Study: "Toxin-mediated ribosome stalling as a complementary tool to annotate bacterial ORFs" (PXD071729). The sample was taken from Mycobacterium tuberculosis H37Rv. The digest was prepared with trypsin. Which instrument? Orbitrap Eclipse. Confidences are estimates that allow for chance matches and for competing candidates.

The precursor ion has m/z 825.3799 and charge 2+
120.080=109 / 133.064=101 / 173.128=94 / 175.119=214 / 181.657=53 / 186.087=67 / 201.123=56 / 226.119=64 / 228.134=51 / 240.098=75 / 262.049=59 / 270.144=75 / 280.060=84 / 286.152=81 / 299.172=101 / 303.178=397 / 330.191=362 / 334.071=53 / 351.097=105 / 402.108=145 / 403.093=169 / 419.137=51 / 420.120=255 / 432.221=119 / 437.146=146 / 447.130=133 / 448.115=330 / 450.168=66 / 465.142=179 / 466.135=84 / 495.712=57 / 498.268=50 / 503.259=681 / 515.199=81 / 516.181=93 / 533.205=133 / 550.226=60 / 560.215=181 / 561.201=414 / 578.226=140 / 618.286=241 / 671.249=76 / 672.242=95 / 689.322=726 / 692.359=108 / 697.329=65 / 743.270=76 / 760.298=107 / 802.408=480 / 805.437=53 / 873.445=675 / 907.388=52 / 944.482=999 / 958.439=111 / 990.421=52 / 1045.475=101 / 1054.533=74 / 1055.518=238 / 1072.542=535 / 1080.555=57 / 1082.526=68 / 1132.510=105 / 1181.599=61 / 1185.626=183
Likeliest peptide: QC[Trioxidation]ANLQAAIADAEQR
Conf.: 90%
Close rivals: none in contention
Matched intensity: 71%
Cleavages seen: 13 of 14
Measured neutral mass: 1648.745 Da
Residues whose order the peaks leave open: Q1-C2
Peak labels: y1 = 175.119 | y2 = 303.178 | y3 = 432.221 | y4 = 503.259 | y5 = 618.286 | y6 = 689.322 | y7 = 802.408 | y8 = 873.445 | y9 = 944.482 | y10 = 1072.542 | y11 = 1185.626 | b2 = 280.060 | b3 = 351.097 | b4 = 465.142 | b5 = 578.226 | y2-NH3 = 286.152 | y10-H2O = 1054.533 | y10-NH3 = 1055.518 | b2-H2O = 262.049 | b3-NH3 = 334.071 | b4-H2O = 447.130 | b4-NH3 = 448.115 | b5-H2O = 560.215 | b5-NH3 = 561.201 | b7-NH3 = 760.298 | a4 = 437.146 | a5 = 550.226 | internal AN = 186.087 | internal NL = 228.134 | internal ANL = 299.172 | internal C[Trioxidation]ANL = 450.168